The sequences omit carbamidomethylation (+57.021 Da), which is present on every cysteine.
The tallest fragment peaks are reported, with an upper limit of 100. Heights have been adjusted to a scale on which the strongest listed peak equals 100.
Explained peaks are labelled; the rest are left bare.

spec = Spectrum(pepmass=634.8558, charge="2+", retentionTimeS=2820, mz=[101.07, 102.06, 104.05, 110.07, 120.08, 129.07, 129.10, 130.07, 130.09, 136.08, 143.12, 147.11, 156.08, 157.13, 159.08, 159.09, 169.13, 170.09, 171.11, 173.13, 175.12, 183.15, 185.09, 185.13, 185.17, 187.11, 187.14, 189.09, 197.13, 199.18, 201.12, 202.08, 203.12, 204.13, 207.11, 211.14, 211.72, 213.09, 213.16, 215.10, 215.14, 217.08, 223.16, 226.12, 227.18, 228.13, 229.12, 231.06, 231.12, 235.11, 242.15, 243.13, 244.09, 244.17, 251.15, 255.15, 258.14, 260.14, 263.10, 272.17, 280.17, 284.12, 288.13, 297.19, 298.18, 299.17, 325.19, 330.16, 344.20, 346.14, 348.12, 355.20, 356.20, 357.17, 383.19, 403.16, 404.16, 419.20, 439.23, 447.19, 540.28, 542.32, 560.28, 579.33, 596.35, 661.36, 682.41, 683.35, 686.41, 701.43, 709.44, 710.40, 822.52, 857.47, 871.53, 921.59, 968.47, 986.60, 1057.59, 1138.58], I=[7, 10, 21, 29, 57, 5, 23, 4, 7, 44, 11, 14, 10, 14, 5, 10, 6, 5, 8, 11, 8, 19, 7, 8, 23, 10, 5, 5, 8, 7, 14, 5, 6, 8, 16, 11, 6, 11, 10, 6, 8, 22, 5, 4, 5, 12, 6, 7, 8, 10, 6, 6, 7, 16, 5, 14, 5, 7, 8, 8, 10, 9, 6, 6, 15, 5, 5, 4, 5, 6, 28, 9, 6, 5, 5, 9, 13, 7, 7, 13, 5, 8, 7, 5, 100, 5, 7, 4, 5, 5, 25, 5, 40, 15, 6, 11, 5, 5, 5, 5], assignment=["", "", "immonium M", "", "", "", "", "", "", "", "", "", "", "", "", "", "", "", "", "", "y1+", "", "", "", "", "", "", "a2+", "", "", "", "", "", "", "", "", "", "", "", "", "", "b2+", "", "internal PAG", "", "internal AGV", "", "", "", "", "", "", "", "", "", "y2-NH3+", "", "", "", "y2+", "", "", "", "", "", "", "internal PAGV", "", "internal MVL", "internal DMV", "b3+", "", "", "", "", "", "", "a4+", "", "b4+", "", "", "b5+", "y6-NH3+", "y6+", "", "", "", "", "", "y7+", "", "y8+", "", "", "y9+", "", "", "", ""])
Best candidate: TDMVLIPAGVPR
Estimated confidence: secure
Also possible: n/a
Mods: none
Molecular formula: C56H97N15O16S
Calculated monoisotopic mass: 1267.6958 Da
Precursor error: +0.9 ppm
Share of listed intensity explained: 31%
Bonds covered: 7 of 11
Protein match: Malate dehydrogenase, mitochondrial (MDH1, P17505)
Protein positions: 88-99
Taxon: Saccharomyces cerevisiae
Residues the ladder does not order: T1-D2, P7-V10

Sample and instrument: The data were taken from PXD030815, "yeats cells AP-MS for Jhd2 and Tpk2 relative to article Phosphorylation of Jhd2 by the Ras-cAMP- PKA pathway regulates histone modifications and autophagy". The sample was obtained from Saccharomyces cerevisiae. Sample conditions: material: affinity-purified protein complexes from cell lysate; medium: YPD rich medium; time: grown to OD600 1.0; extract: anti-FLAG or IgG bead affinity purification, on-bead trypsin digest. Protease used: trypsin. For these measurements the instrument was Q Exactive HF and fragmentation was done by HCD.